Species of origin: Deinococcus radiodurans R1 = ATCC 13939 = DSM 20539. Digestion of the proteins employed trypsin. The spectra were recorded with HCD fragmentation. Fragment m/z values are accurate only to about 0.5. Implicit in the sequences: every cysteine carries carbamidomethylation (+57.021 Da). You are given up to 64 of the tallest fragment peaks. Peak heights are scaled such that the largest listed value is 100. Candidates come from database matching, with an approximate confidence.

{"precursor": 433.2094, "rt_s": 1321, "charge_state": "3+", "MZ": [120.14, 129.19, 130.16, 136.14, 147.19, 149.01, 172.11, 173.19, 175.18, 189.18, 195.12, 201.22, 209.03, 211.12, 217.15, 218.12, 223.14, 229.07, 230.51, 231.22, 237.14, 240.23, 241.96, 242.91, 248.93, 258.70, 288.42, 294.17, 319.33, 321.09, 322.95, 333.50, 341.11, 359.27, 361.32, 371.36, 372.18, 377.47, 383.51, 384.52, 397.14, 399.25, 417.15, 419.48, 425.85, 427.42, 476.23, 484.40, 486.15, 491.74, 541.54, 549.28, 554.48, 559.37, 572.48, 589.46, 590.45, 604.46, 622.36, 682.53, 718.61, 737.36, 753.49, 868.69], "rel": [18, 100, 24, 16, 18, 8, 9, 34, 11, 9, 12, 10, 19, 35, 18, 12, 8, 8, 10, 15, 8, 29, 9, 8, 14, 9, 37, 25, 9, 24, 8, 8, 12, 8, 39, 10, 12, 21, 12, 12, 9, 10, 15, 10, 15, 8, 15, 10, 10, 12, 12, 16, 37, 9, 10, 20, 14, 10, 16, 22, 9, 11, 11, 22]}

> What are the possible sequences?
EQATDAQHELR (very high, 98%)

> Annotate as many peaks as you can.
175.18  y1
240.23  b2-H2O
288.42  y2
377.47  y6++
554.48  y4
682.53  y5
753.49  y6
868.69  y7

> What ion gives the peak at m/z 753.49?
That peak, m/z 753.49, is y6: the last 6 residues (AQHELR), charge 1+.

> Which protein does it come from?
histidine kinase (DR_1174, Q9RV56), residues 873 to 883.

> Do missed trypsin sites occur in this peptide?
Zero missed sites.